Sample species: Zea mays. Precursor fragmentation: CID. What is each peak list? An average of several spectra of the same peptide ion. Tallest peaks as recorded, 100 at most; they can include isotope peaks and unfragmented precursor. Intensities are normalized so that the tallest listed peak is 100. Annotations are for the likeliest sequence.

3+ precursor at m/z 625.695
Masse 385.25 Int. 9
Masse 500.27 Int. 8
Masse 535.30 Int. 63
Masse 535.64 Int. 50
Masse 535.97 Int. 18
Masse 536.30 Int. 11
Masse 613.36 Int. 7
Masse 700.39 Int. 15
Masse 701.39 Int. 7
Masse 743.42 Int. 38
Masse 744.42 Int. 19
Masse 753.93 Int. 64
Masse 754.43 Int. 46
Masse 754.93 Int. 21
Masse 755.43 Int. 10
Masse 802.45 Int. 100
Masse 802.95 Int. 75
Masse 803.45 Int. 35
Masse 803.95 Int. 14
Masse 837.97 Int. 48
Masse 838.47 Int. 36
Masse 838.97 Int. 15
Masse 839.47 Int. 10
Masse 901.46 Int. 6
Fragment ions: 385.25: y3, 500.27: y4, 535.30: y14^3, 535.64: y14^3 M+1, 535.97: y14^3 M+2, 536.30: y14^3 M+3, 613.36: y5, 700.39: y6, 701.39: y6 M+1, 753.93: y13^2, 754.43: y13^2 M+1, 754.93: y13^2 M+2, 755.43: y13^2 M+3, 802.45: b15^2, 802.95: b15^2 M+1, 803.45: b15^2 M+2, 803.95: b15^2 M+3, 837.97: y15^2, 838.47: y15^2 M+1, 838.97: y15^2 M+2, 839.47: y15^2 M+3
Hits:
1. SLAPPTRPELLSLDLPR (good, 90%)
Calculated mass: 1874.0625 Da; Share of listed intensity explained: 91%; Order not shown by the fragments: S1-L2, P5-L11, P16-R17